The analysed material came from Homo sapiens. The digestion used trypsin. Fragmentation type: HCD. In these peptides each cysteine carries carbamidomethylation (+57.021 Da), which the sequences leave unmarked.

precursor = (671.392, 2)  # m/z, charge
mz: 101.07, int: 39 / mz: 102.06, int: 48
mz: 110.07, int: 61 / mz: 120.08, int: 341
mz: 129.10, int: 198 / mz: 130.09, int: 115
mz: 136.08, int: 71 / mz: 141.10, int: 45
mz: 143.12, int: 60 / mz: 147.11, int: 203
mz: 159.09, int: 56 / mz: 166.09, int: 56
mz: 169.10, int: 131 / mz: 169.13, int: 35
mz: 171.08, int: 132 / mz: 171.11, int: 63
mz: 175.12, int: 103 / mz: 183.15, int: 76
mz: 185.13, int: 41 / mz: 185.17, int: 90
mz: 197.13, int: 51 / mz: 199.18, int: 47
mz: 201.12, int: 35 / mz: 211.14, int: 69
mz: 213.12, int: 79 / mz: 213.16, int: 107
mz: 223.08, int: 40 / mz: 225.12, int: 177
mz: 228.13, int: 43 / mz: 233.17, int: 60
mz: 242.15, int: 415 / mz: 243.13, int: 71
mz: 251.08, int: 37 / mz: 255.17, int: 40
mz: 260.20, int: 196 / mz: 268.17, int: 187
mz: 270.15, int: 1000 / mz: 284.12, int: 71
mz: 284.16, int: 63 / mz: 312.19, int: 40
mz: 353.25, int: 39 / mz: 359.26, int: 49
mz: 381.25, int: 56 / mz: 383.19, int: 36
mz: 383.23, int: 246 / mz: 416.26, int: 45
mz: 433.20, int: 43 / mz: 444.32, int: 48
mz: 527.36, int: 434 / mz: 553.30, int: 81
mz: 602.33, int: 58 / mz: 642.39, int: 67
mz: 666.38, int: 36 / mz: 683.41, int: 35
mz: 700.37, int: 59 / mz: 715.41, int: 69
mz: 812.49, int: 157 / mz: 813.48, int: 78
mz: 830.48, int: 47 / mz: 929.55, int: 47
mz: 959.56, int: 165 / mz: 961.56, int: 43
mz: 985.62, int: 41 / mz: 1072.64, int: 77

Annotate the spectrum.
ion	m/z
immonium F	120.08
y(1)-H2O	129.10
y(1)-NH3	130.09
int. PA-CO	141.10
int. AV-CO	143.12
y(1)	147.11
int. PA	169.10
b(2)	171.08
int. AV	171.11
int. VL-CO	185.17
int. VL	213.16
a(3)	242.15
y(2)	260.20
int. PAV	268.17
b(3)	270.15
int. DPA	284.12
y(3)	359.26
int. PAVI	381.25
int. GLDP	383.19
b(4)	383.23
y(5)	527.36
y(6)	642.39
y(8)	812.49
y(9)	959.56
y(10)	1072.64

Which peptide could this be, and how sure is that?
(+42.01)-GAVLFGLDPAVIK
Confidence in the match: high, 99%